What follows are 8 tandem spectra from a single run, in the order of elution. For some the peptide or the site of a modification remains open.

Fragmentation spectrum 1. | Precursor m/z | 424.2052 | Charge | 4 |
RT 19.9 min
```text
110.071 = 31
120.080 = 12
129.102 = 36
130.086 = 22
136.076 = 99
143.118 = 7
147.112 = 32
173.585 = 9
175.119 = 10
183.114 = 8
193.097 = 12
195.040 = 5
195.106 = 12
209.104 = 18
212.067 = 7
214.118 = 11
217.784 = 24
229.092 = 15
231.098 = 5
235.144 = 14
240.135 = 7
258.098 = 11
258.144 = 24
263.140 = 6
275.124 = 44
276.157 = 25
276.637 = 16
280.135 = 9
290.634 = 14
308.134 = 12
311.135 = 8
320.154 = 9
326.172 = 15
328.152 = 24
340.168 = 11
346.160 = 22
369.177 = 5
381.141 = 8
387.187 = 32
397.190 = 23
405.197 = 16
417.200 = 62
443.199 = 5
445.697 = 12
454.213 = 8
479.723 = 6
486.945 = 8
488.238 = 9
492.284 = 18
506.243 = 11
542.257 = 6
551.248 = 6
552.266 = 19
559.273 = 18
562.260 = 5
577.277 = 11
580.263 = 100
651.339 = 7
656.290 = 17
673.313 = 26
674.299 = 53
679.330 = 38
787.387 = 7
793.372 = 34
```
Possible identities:
1. HHAAYVNNLN(-17.03)ATEEK	fair
Fragment ions:
m/z 580.263: b5
m/z 136.076: Imm-Y
m/z 417.200: b4
m/z 674.299: y6
m/z 275.124: b2
m/z 679.330: b6
m/z 129.102: y1-H2O
m/z 793.372: b7
m/z 387.187: y3-H2O
m/z 147.112: y1
m/z 110.071: Imm-H
m/z 276.157: y2
m/z 258.144: y2-H2O
m/z 328.152: b3-H2O
m/z 397.190: b7++
m/z 130.086: y1-NH3
m/z 346.160: b3
m/z 552.266: a5
m/z 209.104: b4++
m/z 656.290: y6-H2O
m/z 405.197: y3
m/z 229.092: internal NN
m/z 290.634: b5++
m/z 235.144: internal YV-CO
m/z 445.697: b8-NH3++
m/z 506.243: y4
m/z 214.118: internal VN
m/z 340.168: b6++
m/z 577.277: y5
m/z 280.135: y5-H2O++
m/z 488.238: y4-H2O
m/z 173.585: b3++
m/z 454.213: b8++
m/z 787.387: y7
m/z 651.339: a6
m/z 263.140: internal YV
m/z 562.260: b5-H2O
m/z 231.098: internal TE

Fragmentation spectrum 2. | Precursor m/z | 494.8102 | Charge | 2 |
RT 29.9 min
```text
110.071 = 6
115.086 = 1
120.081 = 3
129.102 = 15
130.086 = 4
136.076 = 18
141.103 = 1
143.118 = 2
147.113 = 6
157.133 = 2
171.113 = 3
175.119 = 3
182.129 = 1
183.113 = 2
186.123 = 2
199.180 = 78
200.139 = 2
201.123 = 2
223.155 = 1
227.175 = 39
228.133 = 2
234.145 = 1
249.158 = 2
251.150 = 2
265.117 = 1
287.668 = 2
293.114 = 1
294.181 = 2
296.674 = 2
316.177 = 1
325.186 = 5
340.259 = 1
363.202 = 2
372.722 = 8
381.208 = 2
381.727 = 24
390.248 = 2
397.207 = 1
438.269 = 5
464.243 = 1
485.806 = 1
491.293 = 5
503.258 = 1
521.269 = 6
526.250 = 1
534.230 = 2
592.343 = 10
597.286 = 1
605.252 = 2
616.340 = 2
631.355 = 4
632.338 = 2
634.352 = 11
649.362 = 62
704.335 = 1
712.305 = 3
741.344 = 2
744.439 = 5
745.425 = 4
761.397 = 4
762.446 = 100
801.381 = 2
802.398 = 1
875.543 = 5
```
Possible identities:
1. LIIGTTSRK	firm
Termini: one end was not made by the enzyme
Fragment ions:
m/z 762.446: y7
m/z 199.180: a2
m/z 649.362: y6
m/z 227.175: b2
m/z 381.727: y7++
m/z 129.102: y1-H2O
m/z 592.343: y5
m/z 372.722: y7-H2O++
m/z 147.113: y1
m/z 491.293: y4
m/z 744.439: y7-H2O
m/z 438.269: y8++
m/z 325.186: y6++
m/z 631.355: y6-H2O
m/z 745.425: y7-NH3
m/z 130.086: y1-NH3
m/z 171.113: internal IG
m/z 632.338: y6-NH3
m/z 390.248: y3
m/z 296.674: y5++
m/z 287.668: y5-H2O++
m/z 143.118: internal IG-CO
m/z 316.177: y6-H2O++
m/z 340.259: b3
m/z 485.806: prec-H2O++

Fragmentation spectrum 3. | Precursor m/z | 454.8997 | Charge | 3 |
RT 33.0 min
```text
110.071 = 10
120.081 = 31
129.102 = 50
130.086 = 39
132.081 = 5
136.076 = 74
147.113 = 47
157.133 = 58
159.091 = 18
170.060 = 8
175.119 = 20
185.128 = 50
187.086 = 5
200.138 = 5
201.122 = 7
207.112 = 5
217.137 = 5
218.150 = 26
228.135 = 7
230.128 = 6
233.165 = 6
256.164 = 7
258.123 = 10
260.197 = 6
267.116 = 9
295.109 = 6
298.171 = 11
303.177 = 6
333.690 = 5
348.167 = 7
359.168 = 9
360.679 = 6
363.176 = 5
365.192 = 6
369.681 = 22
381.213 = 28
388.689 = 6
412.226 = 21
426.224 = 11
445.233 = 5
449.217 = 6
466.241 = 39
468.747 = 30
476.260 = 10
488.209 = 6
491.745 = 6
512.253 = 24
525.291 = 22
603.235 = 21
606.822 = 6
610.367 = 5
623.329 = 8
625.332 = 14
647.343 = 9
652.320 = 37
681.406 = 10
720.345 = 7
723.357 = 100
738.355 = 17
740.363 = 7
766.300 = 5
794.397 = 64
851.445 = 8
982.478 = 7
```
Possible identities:
1. LD(-18.01)HKFDLMYAK	good
Fragment ions:
m/z 136.076: Imm-Y
m/z 129.102: y1-H2O
m/z 147.113: y1
m/z 130.086: y1-NH3
m/z 120.081: Imm-F
m/z 381.213: y3
m/z 218.150: y2
m/z 512.253: y4
m/z 369.681: b6++
m/z 738.355: b6
m/z 625.332: y5
m/z 426.224: b7++
m/z 476.260: b4
m/z 110.071: Imm-H
m/z 851.445: b7
m/z 623.329: b5
m/z 348.167: b3
m/z 982.478: b8
m/z 740.363: y6
m/z 720.345: b6-H2O
m/z 201.122: y2-NH3
m/z 360.679: b6-H2O++
m/z 491.745: b8++
m/z 363.176: internal D(-18.01)HK
m/z 200.138: y2-H2O

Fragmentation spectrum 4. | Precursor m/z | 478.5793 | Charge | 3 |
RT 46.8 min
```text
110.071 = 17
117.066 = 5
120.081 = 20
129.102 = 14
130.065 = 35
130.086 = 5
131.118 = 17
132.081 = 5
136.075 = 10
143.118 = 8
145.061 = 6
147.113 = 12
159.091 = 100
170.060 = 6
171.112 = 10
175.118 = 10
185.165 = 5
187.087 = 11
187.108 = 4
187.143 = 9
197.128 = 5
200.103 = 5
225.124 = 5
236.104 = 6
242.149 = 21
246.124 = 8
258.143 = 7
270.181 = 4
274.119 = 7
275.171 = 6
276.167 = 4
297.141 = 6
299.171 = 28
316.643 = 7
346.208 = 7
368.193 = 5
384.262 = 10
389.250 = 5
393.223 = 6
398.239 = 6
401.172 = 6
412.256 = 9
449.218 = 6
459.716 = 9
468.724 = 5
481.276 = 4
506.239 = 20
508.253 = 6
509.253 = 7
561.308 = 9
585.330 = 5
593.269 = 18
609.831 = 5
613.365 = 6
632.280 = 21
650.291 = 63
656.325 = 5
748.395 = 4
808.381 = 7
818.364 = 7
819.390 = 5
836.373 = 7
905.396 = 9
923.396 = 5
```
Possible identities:
1. LQGIVSWGSGCAQK	firm
Fragment ions:
m/z 159.091: Imm-W
m/z 650.291: y7
m/z 299.171: b3
m/z 242.149: b2
m/z 632.280: y7-H2O
m/z 506.239: y5
m/z 593.269: y6
m/z 129.102: y1-H2O
m/z 147.113: y1
m/z 384.262: a4
m/z 171.112: internal GI
m/z 412.256: b4
m/z 905.396: y9-H2O
m/z 143.118: internal GI-CO
m/z 246.124: internal SW-CO
m/z 836.373: y8
m/z 316.643: y7-H2O++
m/z 258.143: y2-NH3
m/z 346.208: y3
m/z 274.119: internal SW
m/z 818.364: y8-H2O
m/z 145.061: internal GS
m/z 449.218: y4
m/z 275.171: y2
m/z 297.141: y6++
m/z 398.239: internal QGIV
m/z 130.086: y1-NH3
m/z 923.396: y9
m/z 225.124: b2-NH3
m/z 200.103: internal AQ
m/z 117.066: internal GS-CO
m/z 270.181: internal GIV
m/z 187.108: internal VS

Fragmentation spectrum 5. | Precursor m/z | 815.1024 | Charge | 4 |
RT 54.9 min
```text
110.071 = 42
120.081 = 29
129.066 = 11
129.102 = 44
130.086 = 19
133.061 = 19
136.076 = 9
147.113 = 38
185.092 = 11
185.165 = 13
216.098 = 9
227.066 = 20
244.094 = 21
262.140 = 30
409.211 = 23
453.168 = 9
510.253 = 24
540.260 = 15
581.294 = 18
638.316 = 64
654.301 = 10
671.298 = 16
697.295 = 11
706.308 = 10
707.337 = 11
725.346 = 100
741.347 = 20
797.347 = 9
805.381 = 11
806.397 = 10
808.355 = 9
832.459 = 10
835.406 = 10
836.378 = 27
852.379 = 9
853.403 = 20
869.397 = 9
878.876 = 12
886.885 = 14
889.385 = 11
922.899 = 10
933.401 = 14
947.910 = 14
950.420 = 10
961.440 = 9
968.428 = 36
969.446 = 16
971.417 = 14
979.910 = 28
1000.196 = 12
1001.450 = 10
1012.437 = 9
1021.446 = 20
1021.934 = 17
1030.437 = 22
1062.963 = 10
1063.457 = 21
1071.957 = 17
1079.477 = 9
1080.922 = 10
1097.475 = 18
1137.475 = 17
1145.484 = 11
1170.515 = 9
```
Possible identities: no peptide assigned

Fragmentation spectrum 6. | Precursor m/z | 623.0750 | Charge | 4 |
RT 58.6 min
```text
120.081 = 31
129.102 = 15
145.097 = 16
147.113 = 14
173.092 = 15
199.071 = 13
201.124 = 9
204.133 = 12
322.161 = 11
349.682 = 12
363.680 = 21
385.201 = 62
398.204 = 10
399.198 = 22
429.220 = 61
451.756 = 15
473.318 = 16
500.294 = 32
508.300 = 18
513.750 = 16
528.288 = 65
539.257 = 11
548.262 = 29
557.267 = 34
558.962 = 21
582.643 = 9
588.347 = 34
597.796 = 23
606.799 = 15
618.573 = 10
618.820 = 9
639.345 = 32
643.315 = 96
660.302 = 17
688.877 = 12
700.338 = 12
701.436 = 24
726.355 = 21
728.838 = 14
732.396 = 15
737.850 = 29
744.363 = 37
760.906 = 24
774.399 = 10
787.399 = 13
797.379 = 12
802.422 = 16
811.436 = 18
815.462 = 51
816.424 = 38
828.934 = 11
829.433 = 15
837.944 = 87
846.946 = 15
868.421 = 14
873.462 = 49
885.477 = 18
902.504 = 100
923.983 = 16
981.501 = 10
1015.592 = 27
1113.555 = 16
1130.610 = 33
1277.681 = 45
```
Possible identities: unassigned

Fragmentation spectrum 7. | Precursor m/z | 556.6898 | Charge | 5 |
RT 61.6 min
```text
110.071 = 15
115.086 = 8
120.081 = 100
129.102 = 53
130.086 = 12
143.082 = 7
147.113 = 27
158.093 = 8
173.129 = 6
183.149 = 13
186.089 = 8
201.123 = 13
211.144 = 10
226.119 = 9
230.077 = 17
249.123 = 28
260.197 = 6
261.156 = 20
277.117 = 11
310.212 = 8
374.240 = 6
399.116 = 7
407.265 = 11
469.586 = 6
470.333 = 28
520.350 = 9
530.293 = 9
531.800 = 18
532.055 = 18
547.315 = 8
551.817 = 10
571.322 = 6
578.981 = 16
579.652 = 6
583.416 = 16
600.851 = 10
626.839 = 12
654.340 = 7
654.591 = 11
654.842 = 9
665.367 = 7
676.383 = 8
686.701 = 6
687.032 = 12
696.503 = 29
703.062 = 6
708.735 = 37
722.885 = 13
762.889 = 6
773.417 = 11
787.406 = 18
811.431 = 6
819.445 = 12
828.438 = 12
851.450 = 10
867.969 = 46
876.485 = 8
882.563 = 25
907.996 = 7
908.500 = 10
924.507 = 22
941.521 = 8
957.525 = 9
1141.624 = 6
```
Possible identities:
1. FENAFLSHVISQHQSLLGNIRS(-18.01)DGK	speculative
2. FENAFLSHVISQHQSLLGNIRSD(-18.01)GK	speculative
These differ only in where the modification sits.
Fragment ions (first sequence):
m/z 120.081: Imm-F
m/z 129.102: y1-H2O
m/z 867.969: y16++
m/z 249.123: a2
m/z 147.113: y1
m/z 924.507: y9-NH3
m/z 578.981: y16+++
m/z 110.071: Imm-H
m/z 626.839: y12-NH3++
m/z 130.086: y1-NH3
m/z 828.438: y8
m/z 687.032: y19+++ M+1
m/z 277.117: b2
m/z 773.417: y21+++
m/z 908.500: y17-H2O++
m/z 941.521: y9
m/z 469.586: y13+++
m/z 811.431: y15++
m/z 686.701: y19+++
m/z 1141.624: y11
m/z 571.322: y11++

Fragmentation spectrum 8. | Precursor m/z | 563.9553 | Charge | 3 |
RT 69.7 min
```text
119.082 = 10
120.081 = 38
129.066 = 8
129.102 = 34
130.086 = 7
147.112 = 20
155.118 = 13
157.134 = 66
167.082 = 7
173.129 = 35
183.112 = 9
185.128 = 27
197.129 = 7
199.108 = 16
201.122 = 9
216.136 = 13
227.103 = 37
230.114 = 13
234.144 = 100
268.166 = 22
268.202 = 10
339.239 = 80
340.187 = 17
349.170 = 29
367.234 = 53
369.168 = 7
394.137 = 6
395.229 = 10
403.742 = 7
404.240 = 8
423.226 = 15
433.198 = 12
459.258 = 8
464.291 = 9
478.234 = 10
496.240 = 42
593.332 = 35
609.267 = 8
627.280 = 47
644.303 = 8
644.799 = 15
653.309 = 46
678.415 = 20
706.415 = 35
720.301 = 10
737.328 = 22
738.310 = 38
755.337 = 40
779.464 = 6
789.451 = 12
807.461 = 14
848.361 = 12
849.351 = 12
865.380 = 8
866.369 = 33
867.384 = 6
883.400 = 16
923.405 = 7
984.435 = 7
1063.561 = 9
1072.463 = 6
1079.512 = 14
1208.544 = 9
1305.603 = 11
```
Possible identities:
1. ALTVPE(-18.01)LTQQMFDSK	tentative
2. ALTVPELT(-18.01)QQMFDSK	speculative
These differ only in where the modification sits.
Fragment ions (first sequence):
m/z 234.144: y2
m/z 157.134: a2
m/z 367.234: b4-H2O
m/z 627.280: y5
m/z 653.309: y11++
m/z 496.240: y4
m/z 755.337: y6
m/z 738.310: y6-NH3
m/z 120.081: Imm-F
m/z 173.129: internal TV-CO
m/z 706.415: b7
m/z 593.332: b6
m/z 129.102: y1-H2O
m/z 866.369: y7-NH3
m/z 349.170: y3
m/z 185.128: b2
m/z 737.328: y6-H2O
m/z 268.166: b3-H2O
m/z 678.415: a7
m/z 147.112: y1
m/z 883.400: y7
m/z 644.799: y11-NH3++
m/z 1079.512: y9-H2O
m/z 807.461: b8
m/z 216.136: y2-H2O
m/z 230.114: internal TQ
m/z 433.198: y7-H2O++
m/z 789.451: b8-H2O
m/z 1305.603: y11
m/z 478.234: y4-H2O
m/z 183.112: internal TV-H2O
m/z 201.122: internal TV
m/z 1208.544: y10
m/z 464.291: b5-H2O
m/z 865.380: y7-H2O
m/z 644.303: y11-H2O++
m/z 609.267: y5-H2O
m/z 197.129: internal VP
m/z 984.435: y8
m/z 130.086: y1-NH3
m/z 369.168: y6-H2O++
m/z 779.464: a8

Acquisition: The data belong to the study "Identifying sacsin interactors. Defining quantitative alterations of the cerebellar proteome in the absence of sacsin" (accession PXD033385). The study's record names Homo sapiens and Mus musculus. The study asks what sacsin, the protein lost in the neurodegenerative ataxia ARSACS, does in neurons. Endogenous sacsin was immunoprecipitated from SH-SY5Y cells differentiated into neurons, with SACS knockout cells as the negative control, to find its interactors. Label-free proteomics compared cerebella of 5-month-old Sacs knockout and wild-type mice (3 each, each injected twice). Digested with trypsin. The peptide ions were fragmented by HCD.